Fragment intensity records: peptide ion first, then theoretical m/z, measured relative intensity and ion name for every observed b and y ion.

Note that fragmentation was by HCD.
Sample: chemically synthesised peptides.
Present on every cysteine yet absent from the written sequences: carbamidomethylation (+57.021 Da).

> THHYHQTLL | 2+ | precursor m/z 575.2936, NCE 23
239.114 43 b2+
245.186 10 y2+
376.173 12 b3+
402.680 11 b6++
453.204 72 b7++
509.746 100 b8++
676.295 12 b5+
774.414 12 y6+
804.354 13 b6+
905.401 10 b7+
911.473 49 y7+

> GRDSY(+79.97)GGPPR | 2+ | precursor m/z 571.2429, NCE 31
175.119 29 y1+
214.130 36 b2+
272.172 15 y2+
329.157 47 b3+
369.224 52 y3+
387.134 6 b7++
416.189 4 b4+
426.246 19 y4+
435.661 14 b8++
483.267 38 y5+
484.187 12 b9++
542.732 5 y9++
716.240 13 b6+
726.297 23 y6+
773.261 100 b7+
813.329 72 y7+
870.314 24 b8+
928.356 77 y8+
967.367 8 b9+

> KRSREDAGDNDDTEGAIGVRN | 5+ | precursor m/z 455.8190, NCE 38
133.061 4 y1+
194.619 1 y3++
223.130 1 y4++
264.672 2 b4++
279.672 3 y5++
285.203 4 b2+
289.162 17 y2+
315.190 2 y6++
329.193 4 b5++
339.169 1 b9+++
386.707 37 b6++
388.230 11 y3+
408.222 2 y8++
422.225 3 b7++
445.252 100 y4+
450.736 11 b8++
508.249 53 b9++
558.336 15 y5+
565.271 17 b10++
622.784 22 b11++
629.373 3 y6+
680.298 21 b12++
686.394 12 y7+
716.819 2 y14++
730.822 3 b13++
772.406 2 b6+
809.851 1 y16++
823.854 2 b15++

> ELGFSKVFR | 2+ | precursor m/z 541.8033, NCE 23
175.119 11 y1+
243.134 23 b2+
300.155 13 b3+
318.695 3 y5++
322.187 12 y2+
392.229 9 y6++
420.740 100 y7++
447.224 6 b4+
477.282 70 y8++
534.256 3 b5+
549.351 17 y4+
636.383 55 y5+
662.351 2 b6+
761.419 5 b7+
783.451 15 y6+
840.473 93 y7+
908.488 6 b8+

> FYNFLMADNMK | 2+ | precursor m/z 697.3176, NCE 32
147.113 7 y1+
278.153 10 y2+
311.139 46 b2+
392.196 30 y3+
425.182 53 b3+
507.223 28 y4+
572.250 10 b4+
578.260 56 y5+
685.334 2 b5+
709.301 100 y6+
822.385 79 y7+
969.453 45 y8+
1083.496 73 y9+
1246.559 9 y10+

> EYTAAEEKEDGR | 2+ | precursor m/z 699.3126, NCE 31
175.119 9 y1+
232.140 95 y2+
293.113 36 b2+
347.167 23 y3+
394.161 20 b3+
467.217 29 y8++
476.210 21 y4+
502.736 57 y9++
553.260 100 y10++
604.305 41 y5+
634.791 20 y11++
733.348 64 y6+
862.390 62 y7+
933.427 95 y8+
1004.464 79 y9+
1105.512 68 y10+
1166.485 27 b10+

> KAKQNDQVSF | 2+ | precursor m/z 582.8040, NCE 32
166.086 49 y1+
200.139 18 b2+
253.118 100 y2+
328.234 7 b3+
343.185 15 b6++
352.187 8 y3+
407.214 26 b7++
456.749 23 b8++
500.265 18 b9++
570.336 9 b5+
685.363 35 b6+
813.421 60 b7+
912.490 69 b8+

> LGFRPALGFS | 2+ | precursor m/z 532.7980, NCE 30
106.050 14 y1+
171.113 4 b2+
253.118 17 y2+
310.140 2 y3+
318.181 2 b3+
321.690 1 b6++
378.232 1 b7++
406.742 11 b8++
423.224 2 y4+
474.282 9 b4+
480.277 5 b9++
591.314 2 y6+
642.372 12 b6+
747.415 2 y7+
755.456 25 b7+
812.478 100 b8+
894.483 5 y8+
951.505 12 y9+
959.546 17 b9+

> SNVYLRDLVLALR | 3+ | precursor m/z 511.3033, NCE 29
175.119 4 y1+
202.082 48 b2+
236.666 4 y4++
286.200 1 y5++
288.203 4 y2+
301.151 9 b3+
359.240 17 y3+
424.717 1 b7++
472.324 39 y4+
478.306 8 y8++
481.259 2 b8++
534.848 36 y9++
571.393 13 y5+
616.380 100 y10++
665.914 74 y11++
722.935 6 y12++
799.504 1 y7+
848.426 3 b7+
961.510 5 b8+
1060.579 2 b9+

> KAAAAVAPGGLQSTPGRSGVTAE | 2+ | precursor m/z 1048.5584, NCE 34
148.060 3 y1+
200.139 8 b2+
271.176 26 b3+
342.214 44 b4+
413.251 68 b5+
512.319 91 b6+
583.356 100 b7+
680.409 4 b8+
719.368 5 y7+
737.430 3 b9+
757.384 16 y16++
767.428 2 b17++
776.390 3 y8+
792.902 5 y17++
873.442 44 y9+
888.989 4 b20++
907.536 4 b11+
939.513 2 b21++
974.490 12 y10+
975.032 2 b22++
1035.595 2 b12+
1061.522 15 y11+
1189.581 10 y12+
1223.674 4 b14+
1302.665 4 y13+
1359.686 6 y14+
1416.708 9 y15+
1513.760 78 y16+
1584.798 27 y17+
1683.866 5 y18+

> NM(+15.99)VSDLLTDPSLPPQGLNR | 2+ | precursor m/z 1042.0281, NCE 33
175.119 3 y1+
262.086 28 b2+
289.162 3 y2+
361.154 12 b3+
448.186 2 b4+
459.267 6 y4+
563.213 9 b5+
676.297 6 b6+
684.379 8 y6+
781.432 86 y7+
789.381 3 b7+
890.429 2 b8+
894.516 3 y8+
1078.600 100 y10+
1193.627 6 y11+
1294.675 18 y12+
1407.759 8 y13+
1520.843 2 y14+

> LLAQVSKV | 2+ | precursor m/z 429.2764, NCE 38
118.086 22 y1+
227.175 100 b2+
246.181 73 y2+
298.213 13 b3+
316.192 8 y6++
333.213 89 y3+
432.282 43 y4+
560.340 27 y5+
631.377 76 y6+
744.461 17 y7+

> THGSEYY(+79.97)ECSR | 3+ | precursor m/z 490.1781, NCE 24
175.119 11 y1+
211.594 6 y3++
239.114 10 b2+
256.609 1 b5++
262.151 28 y2+
276.116 9 y4++
296.135 4 b3+
338.140 2 b6++
383.167 8 b4+
397.631 7 y5++
422.182 75 y3+
459.655 18 b7++
479.162 30 y6++
512.210 65 b5+
524.176 4 b8++
551.224 100 y4+
675.273 67 b6+
794.254 71 y5+
918.303 25 b7+
957.317 4 y6+
1047.346 7 b8+